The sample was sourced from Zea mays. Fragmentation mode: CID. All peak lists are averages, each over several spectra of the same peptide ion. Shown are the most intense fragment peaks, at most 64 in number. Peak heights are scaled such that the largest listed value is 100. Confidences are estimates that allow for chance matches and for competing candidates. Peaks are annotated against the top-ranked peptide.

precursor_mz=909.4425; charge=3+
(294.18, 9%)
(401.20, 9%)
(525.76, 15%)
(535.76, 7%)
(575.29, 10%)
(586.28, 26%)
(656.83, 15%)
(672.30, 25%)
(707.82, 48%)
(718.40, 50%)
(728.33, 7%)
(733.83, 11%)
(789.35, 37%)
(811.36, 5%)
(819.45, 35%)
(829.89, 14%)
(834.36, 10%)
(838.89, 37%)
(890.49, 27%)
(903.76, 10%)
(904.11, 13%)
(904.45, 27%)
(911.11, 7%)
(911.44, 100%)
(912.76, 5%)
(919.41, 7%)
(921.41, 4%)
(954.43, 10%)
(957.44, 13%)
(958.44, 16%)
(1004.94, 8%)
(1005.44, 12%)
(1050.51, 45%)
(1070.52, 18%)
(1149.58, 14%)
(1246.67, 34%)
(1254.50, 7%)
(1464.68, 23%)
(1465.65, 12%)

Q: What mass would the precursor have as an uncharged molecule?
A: 2725.306 Da; that is (m/z − 1.00728) times 3.

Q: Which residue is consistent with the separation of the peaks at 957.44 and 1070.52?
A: A difference of 113.08 is observed; it matches leucine or isoleucine (L/I), residue mass 113.08.

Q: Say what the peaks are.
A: [(294.18, "y2"), (525.76, "y9(2+)"), (535.76, "b10(2+)"), (575.29, "y10(2+)"), (586.28, "b11(2+)"), (656.83, "y11(2+)"), (672.30, "b13(2+)"), (707.82, "b14(2+)"), (718.40, "y6"), (728.33, "b7"), (789.35, "b15(2+)"), (811.36, "b8-H2O"), (819.45, "y7"), (829.89, "b16-H2O(2+)"), (838.89, "b16(2+)"), (890.49, "y8"), (903.76, "prec-NH3(3+)"), (954.43, "b18(2+)"), (957.44, "b9"), (1004.94, "b19(2+)"), (1005.44, "b19(2+)+i"), (1050.51, "y9"), (1070.52, "b10"), (1149.58, "y10")]

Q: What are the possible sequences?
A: HFALSDGTQITGDAYVC[Carbamidomethyl]ATPVDIFK - 99%

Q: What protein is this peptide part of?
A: 15-cis-phytoene desaturase, chloroplastic/chromoplastic (PDS1, P49086), residues 347 to 371.

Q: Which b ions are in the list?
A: b7, b9, b10, b11, b13, b14, b15, b16, b18 and b19.